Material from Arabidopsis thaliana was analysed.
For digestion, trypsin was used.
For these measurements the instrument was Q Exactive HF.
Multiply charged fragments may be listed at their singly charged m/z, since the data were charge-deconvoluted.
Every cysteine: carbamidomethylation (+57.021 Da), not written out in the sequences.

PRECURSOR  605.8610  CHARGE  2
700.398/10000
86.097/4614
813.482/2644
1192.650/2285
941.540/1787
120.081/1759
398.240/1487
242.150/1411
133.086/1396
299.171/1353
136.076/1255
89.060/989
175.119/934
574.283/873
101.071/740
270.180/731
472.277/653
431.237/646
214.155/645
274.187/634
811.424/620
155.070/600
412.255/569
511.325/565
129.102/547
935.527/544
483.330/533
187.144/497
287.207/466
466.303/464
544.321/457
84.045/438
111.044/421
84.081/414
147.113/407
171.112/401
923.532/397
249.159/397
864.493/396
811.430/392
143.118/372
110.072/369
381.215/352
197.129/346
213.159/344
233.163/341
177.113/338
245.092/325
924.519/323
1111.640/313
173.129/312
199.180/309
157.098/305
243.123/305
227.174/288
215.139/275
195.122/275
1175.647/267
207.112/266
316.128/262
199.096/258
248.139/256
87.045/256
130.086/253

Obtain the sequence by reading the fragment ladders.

Precursor m/z 605.8610, charge 2+, neutral mass 1209.707 Da.

y ions in order from the C-terminus, measured from water plus a proton (19.018):
y1 175.119: +156.101 = R
y2 274.187: +99.068 = V
y? 700.398: +426.211 = an unread stretch
y? 813.482: +113.084 = L/I
y? 941.540: +128.058 = Q
y? 1111.640: +170.100 = a gap that could be A + V, or G + L/I
The gap from the last y ion to the whole peptide (MH+) is 99.07, which corresponds to V

The b series goes from the N-terminus, and its starting value is a proton (1.007):
b? 157.098: +156.091 = a gap that could be R, or G + V
b? 270.180: +113.082 = L/I
b? 398.240: +128.060 = Q
b? 511.325: +113.085 = L/I

Given the precursor mass, the b ion at 157.098 and the y ion at 1111.640 break bonds that are 57.02 apart: G

Partial sequence: VGLQL(426.211 Da)VR. L is written for L/I.

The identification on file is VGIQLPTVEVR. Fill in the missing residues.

PTVE accounts for the 426.211 gap (calc. 426.211).
Calculated mass 1209.708 Da; observed 1209.707 Da.

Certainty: 0.99
Ion assignments: {"y6": 700.398, "immonium L/I": 86.097, "y7": 813.482, "y8": 941.540, "b4": 398.240, "int(IQ)": 242.150, "int(GIQ)": 299.171, "y1": 175.119, "immonium Q": 101.071, "b3": 270.180, "int(IQ-28)": 214.155, "y2": 274.187, "int(GIQL)": 412.255, "b5": 511.325, "a2": 129.102, "a5": 483.330, "immonium E-18": 84.045, "int(GI)": 171.112, "y8-18": 923.532, "int(GI-28)": 143.118, "b4-17": 381.215, "y8-17": 924.519, "y10": 1111.640, "b2": 157.098}